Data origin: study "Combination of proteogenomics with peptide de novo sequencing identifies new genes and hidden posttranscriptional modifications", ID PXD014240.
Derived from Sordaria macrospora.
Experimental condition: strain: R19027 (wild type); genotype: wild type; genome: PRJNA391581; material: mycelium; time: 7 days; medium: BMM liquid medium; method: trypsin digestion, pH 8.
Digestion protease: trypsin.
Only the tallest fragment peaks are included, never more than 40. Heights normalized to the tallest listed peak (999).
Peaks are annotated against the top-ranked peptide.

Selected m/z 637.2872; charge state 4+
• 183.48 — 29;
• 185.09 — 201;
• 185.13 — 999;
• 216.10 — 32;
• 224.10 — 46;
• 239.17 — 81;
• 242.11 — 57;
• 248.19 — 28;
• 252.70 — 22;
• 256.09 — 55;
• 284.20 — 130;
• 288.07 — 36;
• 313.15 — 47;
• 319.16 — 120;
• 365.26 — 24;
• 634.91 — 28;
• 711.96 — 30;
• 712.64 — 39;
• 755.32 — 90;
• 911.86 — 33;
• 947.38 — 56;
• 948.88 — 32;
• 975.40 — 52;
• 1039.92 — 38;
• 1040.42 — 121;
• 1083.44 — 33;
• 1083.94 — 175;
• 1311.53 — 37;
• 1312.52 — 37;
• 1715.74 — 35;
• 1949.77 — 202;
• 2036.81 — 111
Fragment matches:
m/z 185.13: b_2
m/z 185.09: internal PS
m/z 284.20: b_3
m/z 319.16: y_3
m/z 242.11: internal PSG
m/z 313.15: internal PSGA
m/z 224.10: internal PSG-H2O
m/z 1039.92: y_17^2
m/z 1311.53: y_9
m/z 1083.44: y_18^2
m/z 216.10: internal SGA
Likeliest peptide: AIVPSGASTGQHEAC[Glutathione]ELRDGDK (prob. 35%)
Precursor neutral mass: 2545.120 Da